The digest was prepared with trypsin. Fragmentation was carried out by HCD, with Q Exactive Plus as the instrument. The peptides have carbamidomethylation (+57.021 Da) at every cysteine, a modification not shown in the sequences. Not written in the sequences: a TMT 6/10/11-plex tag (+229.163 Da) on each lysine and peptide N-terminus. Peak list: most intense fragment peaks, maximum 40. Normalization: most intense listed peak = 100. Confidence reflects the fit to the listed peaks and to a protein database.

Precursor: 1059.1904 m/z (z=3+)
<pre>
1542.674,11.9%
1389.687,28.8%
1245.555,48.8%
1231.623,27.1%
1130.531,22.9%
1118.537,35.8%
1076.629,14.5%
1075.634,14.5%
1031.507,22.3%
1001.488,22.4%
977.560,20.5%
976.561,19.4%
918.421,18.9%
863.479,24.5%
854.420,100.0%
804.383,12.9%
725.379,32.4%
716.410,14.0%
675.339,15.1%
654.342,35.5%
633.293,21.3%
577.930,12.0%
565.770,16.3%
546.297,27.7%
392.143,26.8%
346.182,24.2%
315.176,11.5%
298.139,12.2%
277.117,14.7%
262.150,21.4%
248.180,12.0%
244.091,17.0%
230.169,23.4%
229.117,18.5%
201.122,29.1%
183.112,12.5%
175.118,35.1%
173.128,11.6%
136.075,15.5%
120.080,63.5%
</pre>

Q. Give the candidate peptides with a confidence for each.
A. GFGYAEFEDLDSLLSALSLNEESLGNR
P(correct): 99%

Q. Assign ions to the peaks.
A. imm F at 120.08 | imm Y at 136.08 | int(SL-CO) at 173.13 | y1 at 175.12 | int(SL-H2O) at 183.11 | int(SL) at 201.12 | int(DL) at 229.12 | tag ion at 230.17 | int(NE) at 244.09 | int(EF) at 277.12 | y3 at 346.18 | int(FED) at 392.14 | y5 at 546.30 | b4 at 654.34 | y6 at 675.34 | b5 at 725.38 | y7 at 804.38 | b6 at 854.42 | y8 at 918.42 | b7 at 1001.49 | y9 at 1031.51 | y10 at 1118.54 | b8 at 1130.53 | y11 at 1231.62 | b9 at 1245.56 | y13 at 1389.69 | b12-H2O at 1542.67

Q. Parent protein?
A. Eukaryotic translation initiation factor 4B (Eif4b, Q8BGD9), residues 138 to 164.

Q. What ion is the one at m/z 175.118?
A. The annotation at m/z 175.118 is y1, which stands for the last residue (R), charge 1+.